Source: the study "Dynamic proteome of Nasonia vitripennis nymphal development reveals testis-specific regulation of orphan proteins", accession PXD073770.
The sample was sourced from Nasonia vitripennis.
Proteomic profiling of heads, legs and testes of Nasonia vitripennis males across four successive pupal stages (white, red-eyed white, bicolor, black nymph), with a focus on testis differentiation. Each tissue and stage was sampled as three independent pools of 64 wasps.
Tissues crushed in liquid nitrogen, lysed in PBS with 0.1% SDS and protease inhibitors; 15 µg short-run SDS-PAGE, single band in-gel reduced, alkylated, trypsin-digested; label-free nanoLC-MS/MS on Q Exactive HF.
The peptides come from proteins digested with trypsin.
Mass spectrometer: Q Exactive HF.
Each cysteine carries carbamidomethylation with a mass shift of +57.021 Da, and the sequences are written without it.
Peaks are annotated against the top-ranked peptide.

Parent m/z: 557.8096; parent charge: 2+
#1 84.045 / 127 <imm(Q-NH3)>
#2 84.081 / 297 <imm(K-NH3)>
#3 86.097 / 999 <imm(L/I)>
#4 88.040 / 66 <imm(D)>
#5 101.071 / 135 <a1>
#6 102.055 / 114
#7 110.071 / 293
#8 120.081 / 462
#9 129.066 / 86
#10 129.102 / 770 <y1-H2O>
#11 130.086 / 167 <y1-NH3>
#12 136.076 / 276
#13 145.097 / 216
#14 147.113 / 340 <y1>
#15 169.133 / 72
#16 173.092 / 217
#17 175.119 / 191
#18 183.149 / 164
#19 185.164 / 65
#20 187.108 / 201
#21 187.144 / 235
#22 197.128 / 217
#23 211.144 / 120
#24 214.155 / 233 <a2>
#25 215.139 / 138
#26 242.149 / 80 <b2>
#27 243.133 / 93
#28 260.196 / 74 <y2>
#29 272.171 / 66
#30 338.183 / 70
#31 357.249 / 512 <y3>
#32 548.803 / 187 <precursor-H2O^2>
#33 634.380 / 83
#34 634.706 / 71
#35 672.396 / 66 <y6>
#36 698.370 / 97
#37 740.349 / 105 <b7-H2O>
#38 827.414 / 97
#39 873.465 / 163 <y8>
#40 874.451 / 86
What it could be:
- QISNDSIPLK - 0.99
Mods: none
Formula: C48H83N13O17
Calculated mass: 1113.6030 Da
Precursor error: +1.5 ppm
Share of listed intensity explained: 54%
Measured neutral mass: 1113.605 Da
Order taken from the database: Q1-I2, S3-N4, D5-I7